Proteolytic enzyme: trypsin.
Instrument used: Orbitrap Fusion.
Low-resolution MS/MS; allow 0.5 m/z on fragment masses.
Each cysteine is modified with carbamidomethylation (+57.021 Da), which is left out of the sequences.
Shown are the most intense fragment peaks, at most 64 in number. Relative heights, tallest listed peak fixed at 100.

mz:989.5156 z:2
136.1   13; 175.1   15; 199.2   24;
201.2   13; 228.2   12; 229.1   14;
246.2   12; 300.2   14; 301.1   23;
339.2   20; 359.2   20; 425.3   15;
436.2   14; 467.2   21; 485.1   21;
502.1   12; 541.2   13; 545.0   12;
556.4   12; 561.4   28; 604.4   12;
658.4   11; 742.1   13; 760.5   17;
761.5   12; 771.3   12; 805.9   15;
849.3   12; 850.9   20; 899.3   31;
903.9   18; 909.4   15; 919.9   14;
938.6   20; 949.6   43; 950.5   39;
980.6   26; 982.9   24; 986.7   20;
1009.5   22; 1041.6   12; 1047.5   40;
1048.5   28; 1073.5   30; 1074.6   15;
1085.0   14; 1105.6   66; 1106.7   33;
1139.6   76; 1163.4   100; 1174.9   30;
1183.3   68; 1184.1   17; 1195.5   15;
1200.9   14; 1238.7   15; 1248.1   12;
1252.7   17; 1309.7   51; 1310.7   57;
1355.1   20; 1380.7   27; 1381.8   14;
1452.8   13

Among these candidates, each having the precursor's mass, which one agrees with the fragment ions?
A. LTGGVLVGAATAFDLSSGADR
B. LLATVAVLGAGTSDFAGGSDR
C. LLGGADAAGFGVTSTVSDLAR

Pick C, LLGGADAAGFGVTSTVSDLAR. b and y ions that find a matching peak: 3 for A, 3 for B and 11 for C.

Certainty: 99%
Fragment ions: y1 +R = 175.1, y2 +A = 246.2, y3 +L = 359.2, y5 +SD = 561.4, y9 = 949.6, y11 +GV = 1105.6, y12 +F = 1252.7, y13 +G = 1309.7, y14 +A = 1380.7, y2-H2O = 228.2, y2-NH3 = 229.1, a2 = 199.2, parent-H2O²⁺ = 980.6, y11 13C = 1106.7, y14 13C = 1381.8